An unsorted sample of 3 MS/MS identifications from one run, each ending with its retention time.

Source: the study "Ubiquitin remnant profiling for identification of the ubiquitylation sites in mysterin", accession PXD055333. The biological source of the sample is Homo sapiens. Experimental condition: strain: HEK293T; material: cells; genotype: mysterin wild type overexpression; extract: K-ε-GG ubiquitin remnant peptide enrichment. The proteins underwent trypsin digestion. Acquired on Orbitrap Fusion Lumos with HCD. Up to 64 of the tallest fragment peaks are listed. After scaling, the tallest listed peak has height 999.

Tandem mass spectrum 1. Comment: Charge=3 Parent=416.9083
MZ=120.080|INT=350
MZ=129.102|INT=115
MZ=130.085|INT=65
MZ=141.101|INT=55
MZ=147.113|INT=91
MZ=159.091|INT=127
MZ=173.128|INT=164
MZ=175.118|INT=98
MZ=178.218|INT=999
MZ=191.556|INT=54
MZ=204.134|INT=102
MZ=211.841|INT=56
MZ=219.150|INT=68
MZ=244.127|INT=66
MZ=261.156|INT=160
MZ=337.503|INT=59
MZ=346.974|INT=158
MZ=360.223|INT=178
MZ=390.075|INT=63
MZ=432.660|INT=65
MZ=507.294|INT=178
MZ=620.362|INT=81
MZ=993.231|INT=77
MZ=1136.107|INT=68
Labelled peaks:
147.113,y1 +K
204.134,y2 +G
261.156,y3 +G
360.223,y4 +V
507.294,y5 +F
129.102,y1-H2O
130.085,y1-NH3
244.127,y3-NH3
173.128,a2
120.080,Imm-F
159.091,Imm-W
Suggested sequence: SLK[GG]WIFVGGK, probability 0.99
Recorded at 68.8 min

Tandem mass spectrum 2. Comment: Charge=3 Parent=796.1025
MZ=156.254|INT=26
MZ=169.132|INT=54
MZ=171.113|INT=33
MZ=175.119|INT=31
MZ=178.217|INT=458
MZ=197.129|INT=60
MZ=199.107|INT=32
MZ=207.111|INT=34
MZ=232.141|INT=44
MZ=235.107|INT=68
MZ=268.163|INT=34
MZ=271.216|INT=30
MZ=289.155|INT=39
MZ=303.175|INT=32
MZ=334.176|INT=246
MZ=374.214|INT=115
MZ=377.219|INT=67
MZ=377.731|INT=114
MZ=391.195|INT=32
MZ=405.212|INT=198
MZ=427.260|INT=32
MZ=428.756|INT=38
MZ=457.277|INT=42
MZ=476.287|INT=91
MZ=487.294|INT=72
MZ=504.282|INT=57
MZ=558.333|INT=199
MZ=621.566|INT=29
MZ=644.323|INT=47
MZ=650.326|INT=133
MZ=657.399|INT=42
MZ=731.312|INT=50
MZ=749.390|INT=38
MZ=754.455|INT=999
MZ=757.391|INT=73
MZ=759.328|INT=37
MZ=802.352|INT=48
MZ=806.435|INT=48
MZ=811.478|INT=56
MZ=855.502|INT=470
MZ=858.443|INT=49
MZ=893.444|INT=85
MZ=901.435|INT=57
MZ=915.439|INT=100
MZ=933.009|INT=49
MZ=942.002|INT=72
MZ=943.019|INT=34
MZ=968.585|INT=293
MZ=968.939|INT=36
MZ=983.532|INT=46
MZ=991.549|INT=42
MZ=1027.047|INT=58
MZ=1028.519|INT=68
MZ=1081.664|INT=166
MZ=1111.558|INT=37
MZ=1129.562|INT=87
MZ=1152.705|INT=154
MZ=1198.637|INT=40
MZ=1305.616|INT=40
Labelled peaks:
175.119,y1 +R
232.141,y2 +G
303.175,y3 +A
374.214,y4 +A
487.294,y5 +I
558.333,y6 +A
657.399,y7 +V
754.455,y8 +P
377.731,y8 2+
855.502,y9 +T
968.585,y10 +L
1081.664,y11 +L
1152.705,y12 +A
942.002,y18 2+
991.549,y19 2+ +V
1027.047,y20 2+ +A
171.113,b2 +GI
334.176,b3 +Y
405.212,b4 +A
504.282,b5 +V
1305.616,b12
476.287,y10-NH3 2+
933.009,y18-H2O 2+
757.391,b8-H2O
644.323,b12-H2O 2+
377.219,a4
169.132,internal-PV-CO
197.129,internal-PV
199.107,internal-TP
207.111,internal-YA-CO
235.107,internal-YA
268.163,internal-PVA
391.195,internal-YAVG
Suggested sequence: GIYAVGDVC[Carbamidomethyl]GK[GG]ALLTPVAIAAGR, probability 0.99
Recorded at 84.6 min

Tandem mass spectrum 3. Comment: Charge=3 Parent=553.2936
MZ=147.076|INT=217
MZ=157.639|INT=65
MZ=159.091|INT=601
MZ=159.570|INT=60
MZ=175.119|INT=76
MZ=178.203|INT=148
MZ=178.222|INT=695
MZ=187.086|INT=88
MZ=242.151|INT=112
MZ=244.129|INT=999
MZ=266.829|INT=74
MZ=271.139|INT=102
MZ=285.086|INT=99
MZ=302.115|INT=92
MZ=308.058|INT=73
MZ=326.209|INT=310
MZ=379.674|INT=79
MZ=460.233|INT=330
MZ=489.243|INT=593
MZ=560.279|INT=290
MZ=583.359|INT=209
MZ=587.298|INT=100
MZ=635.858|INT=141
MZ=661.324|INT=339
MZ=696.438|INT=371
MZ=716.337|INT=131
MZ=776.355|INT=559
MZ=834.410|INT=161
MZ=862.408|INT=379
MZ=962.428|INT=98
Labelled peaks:
175.119,y1 +R
489.243,y4 +GQE
560.279,y5 +A
661.324,y6 +T
776.355,y7 +D
962.428,y8 +W
583.359,b4
696.438,b5 +I
379.674,y7-H2O 2+
242.151,internal-LQ
302.115,internal-WD
159.091,Imm-W
Suggested sequence: VK[GG]LQIWDTAGQER, probability 0.99
Recorded at 61.4 min